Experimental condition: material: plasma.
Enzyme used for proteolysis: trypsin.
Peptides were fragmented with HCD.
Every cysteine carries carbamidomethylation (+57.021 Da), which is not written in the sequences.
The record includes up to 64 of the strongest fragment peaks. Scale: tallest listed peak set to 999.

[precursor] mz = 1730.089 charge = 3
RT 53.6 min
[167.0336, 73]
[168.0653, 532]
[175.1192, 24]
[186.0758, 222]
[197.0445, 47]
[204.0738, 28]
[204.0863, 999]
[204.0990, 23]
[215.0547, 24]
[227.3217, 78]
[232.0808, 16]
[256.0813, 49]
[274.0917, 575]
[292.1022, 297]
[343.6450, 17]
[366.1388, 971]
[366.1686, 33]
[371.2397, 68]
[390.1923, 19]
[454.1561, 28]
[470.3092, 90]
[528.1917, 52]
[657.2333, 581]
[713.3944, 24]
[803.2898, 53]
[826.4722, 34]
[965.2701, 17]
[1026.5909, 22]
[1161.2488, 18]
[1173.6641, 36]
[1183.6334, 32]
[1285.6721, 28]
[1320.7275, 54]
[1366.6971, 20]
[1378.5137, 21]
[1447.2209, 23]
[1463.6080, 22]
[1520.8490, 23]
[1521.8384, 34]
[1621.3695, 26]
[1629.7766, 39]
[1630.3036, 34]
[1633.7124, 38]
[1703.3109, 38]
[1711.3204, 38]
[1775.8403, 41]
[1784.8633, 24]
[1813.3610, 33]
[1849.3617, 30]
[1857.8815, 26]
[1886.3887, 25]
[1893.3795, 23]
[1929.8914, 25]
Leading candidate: VSN(HexNAc5Hex7NeuAc3)QTLSLFFTVLQDVPVR isolated at M+2
Estimated confidence: 90%
Alternative assignments: none close
PTMs: an N-glycan of composition HexNAc5Hex7NeuAc3 on N3
Chemical formula: C214H345N33O113
Explained intensity: 81%
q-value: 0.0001
Precursor neutral mass: 5187.245 Da (M+2 peak)
Residues the ladder does not order: V1-L6, S7-L8, T11-V12, Q14-D15, P17-V18
Assigned peaks: ox HexNAc-2H2O = 168.07; y1 = 175.12; ox HexNAc-H2O = 186.08; ox HexNAc = 204.09; ox NeuAc-H2O = 274.09; ox NeuAc = 292.10; ox HexHexNAc = 366.14; y3 = 371.24; y4 = 470.31; ox Hex2HexNAc = 528.19; ox HexHexNAcNeuAc = 657.23; y6 = 713.39; y7 = 826.47; y9 = 1026.59; y10 = 1173.66; Y1^2 = 1183.63; y11 = 1320.73; Y4^2 = 1447.22; y13 = 1520.85